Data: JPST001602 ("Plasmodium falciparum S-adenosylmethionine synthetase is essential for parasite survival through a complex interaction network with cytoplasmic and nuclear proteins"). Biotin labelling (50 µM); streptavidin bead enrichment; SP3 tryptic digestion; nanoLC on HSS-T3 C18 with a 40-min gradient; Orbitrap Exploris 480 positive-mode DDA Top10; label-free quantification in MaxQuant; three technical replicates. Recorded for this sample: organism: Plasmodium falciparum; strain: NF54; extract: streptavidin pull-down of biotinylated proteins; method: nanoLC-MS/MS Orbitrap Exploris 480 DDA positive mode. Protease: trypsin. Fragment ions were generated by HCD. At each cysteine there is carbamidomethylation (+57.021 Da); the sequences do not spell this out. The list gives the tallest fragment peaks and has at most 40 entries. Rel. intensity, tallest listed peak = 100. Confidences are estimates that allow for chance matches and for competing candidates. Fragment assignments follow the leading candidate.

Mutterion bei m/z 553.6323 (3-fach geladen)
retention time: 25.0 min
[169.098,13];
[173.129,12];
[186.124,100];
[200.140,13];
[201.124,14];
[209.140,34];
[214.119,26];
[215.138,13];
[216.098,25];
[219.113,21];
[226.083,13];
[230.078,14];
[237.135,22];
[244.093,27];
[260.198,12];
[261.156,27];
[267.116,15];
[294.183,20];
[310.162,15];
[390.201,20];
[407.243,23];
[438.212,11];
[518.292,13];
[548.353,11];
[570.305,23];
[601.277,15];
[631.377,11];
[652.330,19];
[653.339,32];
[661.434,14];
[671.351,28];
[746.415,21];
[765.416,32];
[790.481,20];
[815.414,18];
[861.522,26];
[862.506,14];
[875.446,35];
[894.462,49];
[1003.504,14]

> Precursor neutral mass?
Mass (neutral) 1657.875 Da, computed as (m/z − 1.00728) × 3.

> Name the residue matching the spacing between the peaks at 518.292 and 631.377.
A difference of 113.085 is observed; it matches leucine or isoleucine (L/I), residue mass 113.084.

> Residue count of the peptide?
The peptide has 14 residues.

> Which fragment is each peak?
y7 at 875.446, a2 at 209.140, b6-H2O at 653.339, b6 at 671.351, b5 at 570.305, b4 at 407.243, b2 at 237.135, y6 at 746.415, y3 at 390.201, y4 at 518.292, y5 at 631.377

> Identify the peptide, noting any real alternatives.
HVGIYTIEDIKNEK
Certainty: 0.99
Lower-ranked matches: none in contention

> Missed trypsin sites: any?
1 skipped, after K11.

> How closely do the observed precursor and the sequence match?
The error is +4.5 ppm relative to the theoretical m/z of 553.6298.

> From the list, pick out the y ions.
y3, y4, y5, y6 and y7.

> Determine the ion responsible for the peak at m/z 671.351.
mz=671.351; ion=b6; description=the first 6 residues (HVGIYT), charge 1+